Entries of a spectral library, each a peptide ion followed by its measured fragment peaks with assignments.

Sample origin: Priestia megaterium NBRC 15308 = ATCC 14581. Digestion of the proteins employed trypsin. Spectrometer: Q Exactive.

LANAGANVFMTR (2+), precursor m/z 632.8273
88.04 8
99.06 5
101.07 4 internal AG-28
102.06 3
104.05 3 M immonium
113.07 9
120.08 33 F immonium
129.07 3 internal AG
129.10 13
130.07 17
141.07 26
142.12 12
147.11 5
157.10 8
157.13 100 a2
158.09 48 y1-17
169.06 21
170.06 5
175.12 45 y1
183.15 11
185.13 64 b2
186.09 64 internal AN
186.12 5
187.14 9
189.28 3
195.08 4
197.13 4
211.14 10
223.42 5
226.08 10
237.12 4
240.10 7
242.15 3
243.11 20 internal NAG
252.10 5
257.12 9 internal ANA
259.14 10 y2-17
269.12 16
276.17 19 y2
285.12 6
297.12 28
299.17 37 b3
314.15 7 internal ANAG
323.13 11
325.19 5
342.18 6 internal GANV
361.19 7 internal NVF
362.86 3
370.21 4 b4
382.21 6
394.13 3
407.21 19 y3
472.22 3
537.25 6 y4-17
554.28 77 y4
653.34 17 y5
751.35 4
767.39 43 y6
769.40 3
838.42 15 y7
866.45 4
895.44 76 y8
897.44 6
966.47 10
Confidence: high

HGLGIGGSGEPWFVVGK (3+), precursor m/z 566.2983
120.08 65 F immonium
125.07 24
127.05 8
129.10 100 y1-18
130.05 15
130.06 8
130.09 21 y1-17
136.08 18
145.06 13
147.11 25 y1
156.08 8
158.09 11
159.09 22 W immonium
170.04 29
175.12 84
177.10 16
184.07 22
185.16 10
186.12 21 y2-18
187.07 23
195.09 16 b2
199.11 10
199.18 8
204.13 49 y2
215.14 10
240.14 7
256.14 30
257.06 18
284.14 71
288.20 23
290.16 14 b3-18
303.20 42 y3
331.17 12 b8-18^2+
334.15 8
345.69 15
365.19 32 b4
367.68 15
393.22 55
401.29 30
402.27 17 y4
431.21 62 internal PWF
450.28 18 a5
462.23 10
478.28 36 b5
502.28 14
508.25 32
514.37 37
530.28 23 internal PWFV
535.30 20 b6
549.34 35 y5
574.31 15 b7-18
583.14 7
601.16 9
601.27 10
604.35 7
629.40 9
637.29 25
718.36 12 b9-18
734.34 47
743.44 8
832.47 53 y7
843.40 10
847.42 7
865.42 10 b10
Confidence: high

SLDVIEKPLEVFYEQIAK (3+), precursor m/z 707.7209
147.11 4 y1
173.13 100 a2
175.12 1
183.11 2 b2-18
183.15 9 internal PL-28
185.16 4
187.11 15 internal DV-28
197.13 2
200.14 2 y2-18
201.12 30 b2
211.14 9 internal PL
215.10 10 internal DV
215.14 4 internal IE-28
218.15 6 y2
219.15 3
222.12 6
229.12 5 internal LD
240.10 2 internal EQ-18
240.13 21 internal EK-18
242.15 2 internal QI
243.13 6 internal IE
244.16 2
258.11 4 internal EQ
258.14 4 internal EK
283.14 4 internal FY-28
293.11 5 internal YE
311.14 3 internal FY
316.15 37 b3
325.19 2
326.17 2
328.19 3 internal LDV
331.23 7 y3
340.19 9 internal PLE
371.19 1 internal EQI
387.22 2 a4
397.21 2 b4-18
411.26 2
415.22 5 b4
421.17 8 internal YEQ
439.26 11 internal PLEV
441.28 3 y4-18
442.27 4 y4-17
450.27 1
459.29 4 y4
468.28 4 internal IEKP
567.35 1
568.24 4 internal FYEQ
586.33 1 internal PLEVF
588.34 8 y5
591.69 2
650.28 2
710.40 1
749.39 2
751.40 14 y6
878.43 3
898.47 11 y7
997.53 5 y8
1006.51 3
1124.62 2 b10
1126.58 4 y9
1141.95 2
1336.71 16 y11
1338.73 2
1363.03 1
Confidence: high